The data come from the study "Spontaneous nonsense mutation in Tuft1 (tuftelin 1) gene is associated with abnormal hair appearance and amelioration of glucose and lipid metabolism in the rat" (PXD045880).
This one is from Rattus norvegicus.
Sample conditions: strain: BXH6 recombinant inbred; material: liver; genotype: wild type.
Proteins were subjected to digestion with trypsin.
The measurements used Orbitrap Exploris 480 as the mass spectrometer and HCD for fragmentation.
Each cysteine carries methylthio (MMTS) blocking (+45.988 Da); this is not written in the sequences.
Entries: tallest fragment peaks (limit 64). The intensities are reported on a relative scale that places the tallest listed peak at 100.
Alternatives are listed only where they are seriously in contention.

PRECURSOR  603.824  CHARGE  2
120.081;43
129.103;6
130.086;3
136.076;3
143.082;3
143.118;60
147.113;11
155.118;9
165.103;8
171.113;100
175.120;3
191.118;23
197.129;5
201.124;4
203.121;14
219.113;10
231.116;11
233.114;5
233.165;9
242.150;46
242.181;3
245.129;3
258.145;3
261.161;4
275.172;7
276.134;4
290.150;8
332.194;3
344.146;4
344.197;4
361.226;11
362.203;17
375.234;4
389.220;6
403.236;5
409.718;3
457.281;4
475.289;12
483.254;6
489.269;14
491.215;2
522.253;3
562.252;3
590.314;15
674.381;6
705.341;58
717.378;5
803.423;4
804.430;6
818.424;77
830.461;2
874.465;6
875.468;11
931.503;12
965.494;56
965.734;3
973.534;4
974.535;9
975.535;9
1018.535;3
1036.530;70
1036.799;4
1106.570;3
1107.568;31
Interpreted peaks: 147.11 = y1 +K | 275.17 = y2 +Q | 362.20 = y3 +S | 475.29 = y4 +L | 590.31 = y5 +D | 705.34 = y6 +D | 818.42 = y7 +L | 409.72 = y7++ | 965.49 = y8 +F | 483.25 = y8++ | 1036.53 = y9 +A | 1107.57 = y10 +A | 171.11 = b2 +VA | 242.15 = b3 +A | 389.22 = b4 +F | 129.10 = y1-H2O | 130.09 = y1-NH3 | 258.15 = y2-NH3 | 344.20 = y3-H2O | 457.28 = y4-H2O | 143.12 = a2 | 361.23 = a4 | 143.08 = AA internal | 191.12 = AF-CO internal | 201.12 = LS internal | 219.11 = AF internal | 233.17 = FL-CO internal | 261.16 = FL internal | 290.15 = AAF internal | 332.19 = AFL internal | 344.15 = LDD internal | 403.24 = AAFL internal | 491.22 = FLDD internal | 120.08 = imm. F
Peptide candidates:
#1 VAAFLDDLSQK (99%)
Mods: none | Calculated monoisotopic mass: 1205.6292 Da | Intensity explained: 80% | Protein: Neurolysin, mitochondrial (Nln, P42676) | Location: 315-325 | Taxon: Rattus norvegicus | Neutral mass: 1205.633 Da | Residues the ladder does not order: none